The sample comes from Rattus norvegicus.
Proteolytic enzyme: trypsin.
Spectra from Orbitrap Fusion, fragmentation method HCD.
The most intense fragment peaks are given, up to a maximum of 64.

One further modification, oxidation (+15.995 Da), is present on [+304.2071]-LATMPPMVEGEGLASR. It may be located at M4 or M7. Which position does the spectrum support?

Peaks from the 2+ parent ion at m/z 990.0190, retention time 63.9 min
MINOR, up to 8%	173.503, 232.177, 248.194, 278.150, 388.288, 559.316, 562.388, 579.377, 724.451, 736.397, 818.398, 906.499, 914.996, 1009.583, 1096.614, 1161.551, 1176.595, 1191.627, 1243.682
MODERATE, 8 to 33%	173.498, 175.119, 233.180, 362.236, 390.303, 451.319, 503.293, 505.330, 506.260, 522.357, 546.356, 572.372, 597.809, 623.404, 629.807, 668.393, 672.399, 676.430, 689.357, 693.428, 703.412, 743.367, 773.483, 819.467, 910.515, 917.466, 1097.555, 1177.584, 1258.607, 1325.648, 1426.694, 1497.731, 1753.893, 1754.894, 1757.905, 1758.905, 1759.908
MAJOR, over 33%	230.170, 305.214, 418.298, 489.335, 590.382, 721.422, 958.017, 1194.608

Modification site M7, peptide [+304.2071]-LATMPPM[+15.9949]VEGEGLASR. M7, not M4, is consistent with y12++ at 629.807, b4 at 721.422 and y12 at 1258.607.

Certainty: 99%
Interpreted peaks:
y1 175.119
whole tag 305.214
a1 390.303
b1 418.298
b2 489.335
y5 503.293
a3 562.388
b3-H2O 572.372
b3 590.382
y12-CH4SO++ 597.809
y12++ 629.807
y7 689.357
a4 693.428
b4-H2O 703.412
b4 721.422
y8 818.398
y9 917.466
parent-CH4SO++ 958.017
y11-CH4SO 1097.555
y11 1161.551
y12-CH4SO 1194.608
y12 1258.607
y13-CH4SO 1325.648
y14-CH4SO 1426.694
y15-CH4SO 1497.731